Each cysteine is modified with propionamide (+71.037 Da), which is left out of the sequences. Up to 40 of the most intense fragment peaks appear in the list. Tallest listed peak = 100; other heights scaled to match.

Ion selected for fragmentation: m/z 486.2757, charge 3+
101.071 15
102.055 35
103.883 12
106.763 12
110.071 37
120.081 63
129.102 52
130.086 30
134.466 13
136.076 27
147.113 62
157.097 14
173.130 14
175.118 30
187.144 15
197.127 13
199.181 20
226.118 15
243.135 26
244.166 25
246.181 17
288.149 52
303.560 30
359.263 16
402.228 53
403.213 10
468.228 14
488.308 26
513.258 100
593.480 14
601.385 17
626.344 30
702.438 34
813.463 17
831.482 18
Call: RMPQLETLEIVK
ID confidence: secure
Also possible: none close
Mods: none
Molecular formula: C64H113N17O19S
Theoretical neutral mass: 1455.8119 Da
Error: -4.6 ppm
Explained intensity: 58%
Bonds covered: 9 of 11
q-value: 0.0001
Ions assigned: 147.113 (y1+), 246.181 (y2+), 359.263 (y3+), 488.308 (y4+), 601.385 (y5+), 702.438 (y6+), 831.482 (y7+), 288.149 (b2+), 513.258 (b4+), 626.344 (b5+), 129.102 (y1-H2O+), 130.086 (y1-NH3+), 813.463 (y7-H2O+), 226.118 (internal PQ), 243.135 (internal LE), 101.071 (Q immonium), 102.055 (E immonium)

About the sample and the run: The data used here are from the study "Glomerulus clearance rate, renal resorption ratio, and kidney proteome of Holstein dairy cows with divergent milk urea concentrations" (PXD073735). Source species: Bos taurus. Enzyme: trypsin. The instrument was Q Exactive HF.